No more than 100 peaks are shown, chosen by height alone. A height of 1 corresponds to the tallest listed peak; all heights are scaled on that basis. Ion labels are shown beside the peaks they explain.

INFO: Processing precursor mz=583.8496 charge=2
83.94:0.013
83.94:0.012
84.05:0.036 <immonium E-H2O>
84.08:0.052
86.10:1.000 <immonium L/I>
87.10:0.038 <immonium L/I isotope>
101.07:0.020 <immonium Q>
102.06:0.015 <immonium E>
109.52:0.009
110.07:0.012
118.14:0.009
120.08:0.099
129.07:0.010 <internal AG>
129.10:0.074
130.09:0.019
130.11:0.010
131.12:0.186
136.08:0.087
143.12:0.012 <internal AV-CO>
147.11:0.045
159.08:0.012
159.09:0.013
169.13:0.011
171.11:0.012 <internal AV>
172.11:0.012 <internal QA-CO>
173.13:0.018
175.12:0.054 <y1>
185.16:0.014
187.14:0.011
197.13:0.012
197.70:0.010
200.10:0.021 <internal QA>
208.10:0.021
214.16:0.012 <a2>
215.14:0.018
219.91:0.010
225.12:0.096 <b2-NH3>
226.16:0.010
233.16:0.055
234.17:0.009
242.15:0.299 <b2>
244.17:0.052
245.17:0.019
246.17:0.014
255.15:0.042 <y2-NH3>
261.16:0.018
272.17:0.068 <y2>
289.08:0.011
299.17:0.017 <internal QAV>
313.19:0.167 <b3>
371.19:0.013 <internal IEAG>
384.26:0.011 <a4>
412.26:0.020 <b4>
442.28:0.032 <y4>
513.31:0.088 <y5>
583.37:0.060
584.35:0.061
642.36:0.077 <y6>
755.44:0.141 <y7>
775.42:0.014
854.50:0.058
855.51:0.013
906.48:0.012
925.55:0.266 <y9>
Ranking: {"IQAVIEAGIPR": "almost certain, 99%"}
Mods: none; Theoretical neutral mass: 1165.6819 Da; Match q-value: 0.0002; Measured neutral mass: 1165.685 Da; Order taken from the database: I1-Q2, G8-I9

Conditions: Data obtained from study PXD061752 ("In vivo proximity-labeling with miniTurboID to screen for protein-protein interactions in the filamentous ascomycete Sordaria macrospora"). The sample under study is from Sordaria macrospora. enzyme=trypsin. Instrument of acquisition: Q Exactive HF. Peaks come from MaxQuant's processed lists, in which most multiply charged fragments are given as 1+.